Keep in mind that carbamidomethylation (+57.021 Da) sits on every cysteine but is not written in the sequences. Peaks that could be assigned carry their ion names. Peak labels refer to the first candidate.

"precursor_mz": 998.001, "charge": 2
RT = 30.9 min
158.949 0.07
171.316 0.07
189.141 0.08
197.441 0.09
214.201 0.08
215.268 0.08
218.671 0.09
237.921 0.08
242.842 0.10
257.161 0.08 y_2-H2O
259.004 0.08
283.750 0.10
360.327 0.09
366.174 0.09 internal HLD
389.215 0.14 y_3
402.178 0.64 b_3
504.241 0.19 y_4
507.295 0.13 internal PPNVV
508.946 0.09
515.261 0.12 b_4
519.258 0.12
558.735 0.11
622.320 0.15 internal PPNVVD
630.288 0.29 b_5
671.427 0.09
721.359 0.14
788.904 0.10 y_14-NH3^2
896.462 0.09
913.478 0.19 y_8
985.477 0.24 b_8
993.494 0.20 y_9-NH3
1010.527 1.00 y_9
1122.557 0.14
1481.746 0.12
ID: TYHLDLNQPPNVVDNQK [90%]
Monoisotopic mass: 1993.9858 Da | Explained intensity: 65% | From protein: VWFA domain-containing protein (Fjoh_2058, A5FI82) | Location: 407-423 | Protein's organism: Flavobacterium johnsoniae | Neutral mass: 1993.987 Da

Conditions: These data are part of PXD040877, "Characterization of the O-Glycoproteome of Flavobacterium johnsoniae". Organism of origin: Flavobacterium johnsoniae UW101. The sample: strain: UW101; extract: SDS-PAGE gel bands, trypsin digest. The digesting enzyme was trypsin. Acquisition instrument: Orbitrap Fusion Lumos.